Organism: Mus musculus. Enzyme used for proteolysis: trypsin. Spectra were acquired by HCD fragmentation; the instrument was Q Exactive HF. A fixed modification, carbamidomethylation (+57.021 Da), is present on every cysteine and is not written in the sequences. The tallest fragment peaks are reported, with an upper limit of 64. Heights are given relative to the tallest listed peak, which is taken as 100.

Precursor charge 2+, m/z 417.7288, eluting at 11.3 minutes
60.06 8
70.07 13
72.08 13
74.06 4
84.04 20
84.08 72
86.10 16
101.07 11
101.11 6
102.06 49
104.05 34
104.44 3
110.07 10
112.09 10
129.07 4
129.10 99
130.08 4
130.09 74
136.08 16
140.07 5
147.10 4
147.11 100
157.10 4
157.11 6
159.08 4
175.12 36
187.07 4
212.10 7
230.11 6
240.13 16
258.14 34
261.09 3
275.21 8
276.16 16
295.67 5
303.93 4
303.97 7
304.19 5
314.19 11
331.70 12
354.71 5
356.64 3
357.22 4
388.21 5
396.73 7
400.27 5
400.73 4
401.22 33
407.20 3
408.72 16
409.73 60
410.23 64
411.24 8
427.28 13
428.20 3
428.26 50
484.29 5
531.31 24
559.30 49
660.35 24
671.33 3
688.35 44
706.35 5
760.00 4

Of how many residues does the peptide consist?
It has 7 residues.

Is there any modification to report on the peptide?
No modifications to list.

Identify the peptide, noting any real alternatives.
RLSAMEK, probability 95%

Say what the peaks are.
84.04: imm E-H2O, 84.08: imm K-NH3, 86.10: imm L/I, 101.11: imm K, 102.06: imm E, 104.05: imm M, 112.09: imm R-NH3, 129.10: y1-H2O, 130.09: y1-NH3, 147.11: y1, 258.14: y2-H2O, 276.16: y2, 357.22: b3, 400.27: a4, 407.20: y3, 408.72: prec-H2O^2, 411.24: b4-NH3, 428.26: b4, 531.31: a5, 559.30: b5, 660.35: a6, 688.35: b6